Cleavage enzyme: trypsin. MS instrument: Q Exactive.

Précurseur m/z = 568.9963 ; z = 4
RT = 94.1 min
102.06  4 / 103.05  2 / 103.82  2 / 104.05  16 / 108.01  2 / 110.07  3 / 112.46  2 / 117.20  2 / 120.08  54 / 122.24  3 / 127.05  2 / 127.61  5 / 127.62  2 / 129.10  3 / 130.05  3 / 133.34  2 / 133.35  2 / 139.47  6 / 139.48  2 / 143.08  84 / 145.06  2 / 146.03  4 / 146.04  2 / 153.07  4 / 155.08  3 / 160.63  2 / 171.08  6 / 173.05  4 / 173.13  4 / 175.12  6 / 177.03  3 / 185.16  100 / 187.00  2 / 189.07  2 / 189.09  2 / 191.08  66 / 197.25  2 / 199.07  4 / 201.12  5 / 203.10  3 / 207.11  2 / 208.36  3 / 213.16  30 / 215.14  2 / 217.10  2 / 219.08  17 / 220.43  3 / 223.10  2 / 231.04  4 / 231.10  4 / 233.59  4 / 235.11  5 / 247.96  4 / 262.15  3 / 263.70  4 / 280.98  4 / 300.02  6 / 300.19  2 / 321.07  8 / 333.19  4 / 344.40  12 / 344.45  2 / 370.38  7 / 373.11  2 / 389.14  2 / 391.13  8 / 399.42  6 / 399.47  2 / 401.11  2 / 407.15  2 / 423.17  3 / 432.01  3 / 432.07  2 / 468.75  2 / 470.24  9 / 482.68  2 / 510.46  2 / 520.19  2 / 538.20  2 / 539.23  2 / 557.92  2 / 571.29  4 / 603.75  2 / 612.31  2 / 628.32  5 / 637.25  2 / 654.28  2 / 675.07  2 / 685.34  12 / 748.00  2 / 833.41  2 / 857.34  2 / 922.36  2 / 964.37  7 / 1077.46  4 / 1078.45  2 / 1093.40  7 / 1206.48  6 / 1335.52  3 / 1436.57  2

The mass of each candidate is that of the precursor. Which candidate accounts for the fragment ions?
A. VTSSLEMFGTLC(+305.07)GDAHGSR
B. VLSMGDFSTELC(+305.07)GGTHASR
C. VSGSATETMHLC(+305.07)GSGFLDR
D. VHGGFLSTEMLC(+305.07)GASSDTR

Option B.

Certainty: 0.90
Ions assigned: 102.06: immonium E, 104.05: immonium M, 110.07: immonium H, 120.08: immonium F, 175.12: y1, 185.16: a2, 213.16: b2, 262.15: y2, 300.19: b3, 333.19: y3, 391.13: int SMGD, 407.15: int GDFS, 470.24: y4, 538.20: y8-H2O++, 571.29: y5, 603.75: y9++, 628.32: y6, 685.34: y7, 1078.45: y18-H2O++, 1093.40: y8, 1206.48: y9, 1335.52: y10, 1436.57: y11